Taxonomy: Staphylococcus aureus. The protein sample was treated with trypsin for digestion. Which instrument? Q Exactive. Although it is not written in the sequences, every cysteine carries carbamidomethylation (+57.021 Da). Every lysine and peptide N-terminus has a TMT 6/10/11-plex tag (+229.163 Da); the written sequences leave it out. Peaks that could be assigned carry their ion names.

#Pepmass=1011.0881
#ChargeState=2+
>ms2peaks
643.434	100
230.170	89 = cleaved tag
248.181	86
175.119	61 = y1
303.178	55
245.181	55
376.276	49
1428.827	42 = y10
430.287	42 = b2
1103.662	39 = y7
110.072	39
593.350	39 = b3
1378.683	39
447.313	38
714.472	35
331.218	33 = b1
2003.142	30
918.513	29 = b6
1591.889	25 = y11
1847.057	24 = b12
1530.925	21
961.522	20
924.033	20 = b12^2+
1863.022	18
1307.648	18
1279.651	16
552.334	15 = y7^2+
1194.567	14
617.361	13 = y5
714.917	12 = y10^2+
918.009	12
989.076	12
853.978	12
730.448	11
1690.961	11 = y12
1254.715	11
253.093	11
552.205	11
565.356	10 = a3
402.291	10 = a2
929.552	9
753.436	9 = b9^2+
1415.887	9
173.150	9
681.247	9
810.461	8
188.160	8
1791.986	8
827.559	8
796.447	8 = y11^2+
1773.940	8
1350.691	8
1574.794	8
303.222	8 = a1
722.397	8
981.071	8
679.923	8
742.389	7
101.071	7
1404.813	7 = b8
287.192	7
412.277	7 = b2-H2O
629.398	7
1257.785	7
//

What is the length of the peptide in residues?
13 residues.

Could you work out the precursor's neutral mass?
Subtract 1.00728 from the m/z and multiply the result by 2: 2020.162 Da.

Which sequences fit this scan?
TVYPLDKETIIDR (very high)